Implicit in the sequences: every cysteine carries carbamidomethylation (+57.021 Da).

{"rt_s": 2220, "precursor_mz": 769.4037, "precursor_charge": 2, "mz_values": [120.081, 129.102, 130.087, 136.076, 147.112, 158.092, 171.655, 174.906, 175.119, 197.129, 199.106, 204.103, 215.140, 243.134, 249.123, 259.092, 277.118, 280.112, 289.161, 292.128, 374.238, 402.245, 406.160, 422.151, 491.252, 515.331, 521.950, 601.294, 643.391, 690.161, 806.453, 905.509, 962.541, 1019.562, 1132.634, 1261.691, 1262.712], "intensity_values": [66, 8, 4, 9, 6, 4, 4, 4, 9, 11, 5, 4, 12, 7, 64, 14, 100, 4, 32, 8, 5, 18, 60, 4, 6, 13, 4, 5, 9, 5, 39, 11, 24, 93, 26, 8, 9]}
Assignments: 175.119 -> y1 +R, 289.161 -> y3 +GG, 402.245 -> y4 +I, 515.331 -> y5 +L, 643.391 -> y6 +Q, 806.453 -> y7 +Y, 905.509 -> y8 +V, 962.541 -> y9 +G, 1019.562 -> y10 +G, 1132.634 -> y11 +I, 1261.691 -> y12 +E, 277.118 -> b2 +FE, 406.160 -> b3 +E, 158.092 -> y1-17, 249.123 -> a2, 215.140 -> internal EI-28, 243.134 -> internal EI, 259.092 -> internal EE, 292.128 -> internal YQ, 120.081 -> immonium F, 136.076 -> immonium Y
Proposed peptide: FEEIGGVYQLIGGR (99%)
Modifications: none
Formula: C70H108N18O21
Precursor error: -0.5 ppm
Matched intensity: 87%
Bond coverage: 11 of 13
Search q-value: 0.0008
Protein: Chaperone DnaK (H312_03534, A0A059EWH9)
Location: 61-74
Protein's organism: Anncaliia algerae
Observed mass: 1536.793 Da

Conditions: The sample comes from Anncaliia algerae. Sample details: material: purified polar tubes from germinated spores; extract: total extract: 2.5% SDS with 100 mM DTT. The digesting enzyme was trypsin. Acquisition: HCD on Q Exactive HF.